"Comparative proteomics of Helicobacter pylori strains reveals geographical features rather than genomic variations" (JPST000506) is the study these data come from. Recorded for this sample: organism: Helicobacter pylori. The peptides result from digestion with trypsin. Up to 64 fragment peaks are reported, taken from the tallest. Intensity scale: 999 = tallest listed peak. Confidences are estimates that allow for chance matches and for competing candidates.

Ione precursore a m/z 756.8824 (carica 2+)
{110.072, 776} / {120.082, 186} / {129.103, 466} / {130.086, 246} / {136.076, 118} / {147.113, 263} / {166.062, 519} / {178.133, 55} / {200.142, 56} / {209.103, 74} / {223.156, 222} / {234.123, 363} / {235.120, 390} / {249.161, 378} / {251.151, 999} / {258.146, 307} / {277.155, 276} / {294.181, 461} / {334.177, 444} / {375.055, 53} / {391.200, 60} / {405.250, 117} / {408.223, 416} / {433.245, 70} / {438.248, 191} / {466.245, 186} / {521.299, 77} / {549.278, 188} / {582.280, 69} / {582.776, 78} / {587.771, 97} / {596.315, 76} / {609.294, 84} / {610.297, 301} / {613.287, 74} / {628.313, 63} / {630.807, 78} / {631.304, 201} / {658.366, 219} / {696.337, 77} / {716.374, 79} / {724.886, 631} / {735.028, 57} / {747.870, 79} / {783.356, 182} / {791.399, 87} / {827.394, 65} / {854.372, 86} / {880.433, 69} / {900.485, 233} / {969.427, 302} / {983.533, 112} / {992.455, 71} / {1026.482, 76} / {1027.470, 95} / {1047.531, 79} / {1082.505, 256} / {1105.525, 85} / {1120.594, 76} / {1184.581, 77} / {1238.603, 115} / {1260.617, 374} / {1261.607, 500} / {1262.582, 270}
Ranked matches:
  SGIAHM[Oxidation]LEHLNFK (very high, 99%)
Mods: oxidation on M6 | Molecular formula: C67H105N19O19S | Precursor error: -3.5 ppm | Bond coverage: 9 of 12 | Protein's organism: Helicobacter pylori | Observed mass: 1511.750 Da | Order taken from the database: S1-I3, L7-E8
Fragment annotation:
110.072,H immonium
120.082,F immonium
129.103,y1-H2O
130.086,y1-NH3
147.113,y1
258.146,b3
277.155,y2-NH3
294.181,y2
391.200,y3-NH3
408.223,y3
438.248,a5
466.245,b5
521.299,y4
549.278,b6-CH4SO
596.315,y10-CH4SO++
610.297,b11++
613.287,b6
628.313,y10++
658.366,y5
724.886,p-CH4SO++
747.870,p-H2O++
791.399,b8-CH4SO
900.485,y7
983.533,y8-CH4SO
992.455,b9
1047.531,y8
1105.525,b10
1120.594,y9-CH4SO
1184.581,y9
1238.603,y10-NH3